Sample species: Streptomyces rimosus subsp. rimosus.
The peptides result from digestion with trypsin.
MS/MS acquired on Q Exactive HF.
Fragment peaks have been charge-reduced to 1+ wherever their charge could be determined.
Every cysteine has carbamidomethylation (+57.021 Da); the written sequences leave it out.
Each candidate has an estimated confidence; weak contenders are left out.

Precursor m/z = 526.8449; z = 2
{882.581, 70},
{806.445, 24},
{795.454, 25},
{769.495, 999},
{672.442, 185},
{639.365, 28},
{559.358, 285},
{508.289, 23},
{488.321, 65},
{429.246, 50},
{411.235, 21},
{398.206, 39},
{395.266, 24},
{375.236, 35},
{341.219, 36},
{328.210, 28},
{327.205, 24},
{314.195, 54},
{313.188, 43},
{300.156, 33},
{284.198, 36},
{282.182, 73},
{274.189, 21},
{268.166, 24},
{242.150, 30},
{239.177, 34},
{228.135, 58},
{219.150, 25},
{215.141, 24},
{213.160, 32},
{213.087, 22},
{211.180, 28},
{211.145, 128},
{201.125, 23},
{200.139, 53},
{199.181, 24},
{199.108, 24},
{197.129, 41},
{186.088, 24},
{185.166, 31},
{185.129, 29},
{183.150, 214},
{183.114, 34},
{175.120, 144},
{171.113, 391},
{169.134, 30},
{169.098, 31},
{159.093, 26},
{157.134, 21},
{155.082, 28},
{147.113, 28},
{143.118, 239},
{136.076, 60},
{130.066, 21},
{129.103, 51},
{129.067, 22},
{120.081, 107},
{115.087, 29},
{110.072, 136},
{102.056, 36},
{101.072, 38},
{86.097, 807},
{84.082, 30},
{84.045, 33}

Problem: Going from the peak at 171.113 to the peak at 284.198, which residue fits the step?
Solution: The distance between the peaks is 113.085, which fits the residue mass of leucine or isoleucine (L/I), 113.084.

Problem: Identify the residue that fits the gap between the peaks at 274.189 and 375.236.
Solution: The separation is 101.047, consistent with threonine (T) at residue mass 101.048.

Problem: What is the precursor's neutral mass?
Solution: Take the m/z, subtract 1.00728, multiply what remains by 2, and you get 1051.675 Da.

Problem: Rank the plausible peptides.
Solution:
1. AVLPLALTVR (prob. 99%)

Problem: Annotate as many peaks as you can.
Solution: 175.12 is y1 +R, 274.19 is y2 +V, 375.24 is y3 +T, 488.32 is y4 +L, 559.36 is y5 +A, 672.44 is y6 +L, 769.50 is y7 +P, 882.58 is y8 +L, 171.11 is b2 +AV, 284.20 is b3 +L, 328.21 is y6-17(2+), 143.12 is a2, 157.13 is int LA-28, 183.11 is int TV-18, 183.15 is int LP-28, 185.13 is int LA, 185.17 is int VL-28, 197.13 is int LT-18, 201.13 is int TV, 211.15 is int LP, 213.16 is int VL, 215.14 is int LT, 282.18 is int PLA, 395.27 is int LPLA, 86.10 is immonium L/I

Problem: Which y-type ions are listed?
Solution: y1, y2, y3, y4, y5, y6, y7 and y8.